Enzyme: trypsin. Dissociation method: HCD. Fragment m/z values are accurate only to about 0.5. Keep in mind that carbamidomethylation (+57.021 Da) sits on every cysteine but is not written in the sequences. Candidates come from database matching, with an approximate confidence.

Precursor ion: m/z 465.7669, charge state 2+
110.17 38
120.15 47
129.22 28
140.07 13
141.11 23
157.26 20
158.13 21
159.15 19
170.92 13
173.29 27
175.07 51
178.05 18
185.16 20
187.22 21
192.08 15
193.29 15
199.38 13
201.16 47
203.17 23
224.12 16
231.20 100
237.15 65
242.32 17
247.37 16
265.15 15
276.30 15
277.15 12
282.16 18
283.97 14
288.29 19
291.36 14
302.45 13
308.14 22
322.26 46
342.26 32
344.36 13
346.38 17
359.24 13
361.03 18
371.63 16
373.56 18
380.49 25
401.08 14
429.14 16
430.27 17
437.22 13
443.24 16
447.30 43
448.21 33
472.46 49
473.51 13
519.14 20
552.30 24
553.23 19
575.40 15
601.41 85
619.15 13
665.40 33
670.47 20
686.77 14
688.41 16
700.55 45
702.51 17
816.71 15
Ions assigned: 175.07: y1 +R, 359.24: y3 +LA, 472.46: y4 +L, 601.41: y5 +E, 700.55: y6 +V, 231.20: b2 +TE, 158.13: y1-17, 203.17: a2, 473.51: y4 13C
Likeliest peptide: TEVELLAR
Chance of being right: 0.98
Elemental formula: C40H71N11O14
Precursor error: +1.1 ppm
Matched intensity: 25%
Bond coverage: 5 of 7
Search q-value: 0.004
Protein: Ribonuclease II family protein (DR_0020, Q9RYD0)
Protein's organism: Deinococcus radiodurans
Precursor neutral mass: 929.519 Da
Stretches of unproven order: T1-E2, L6-A7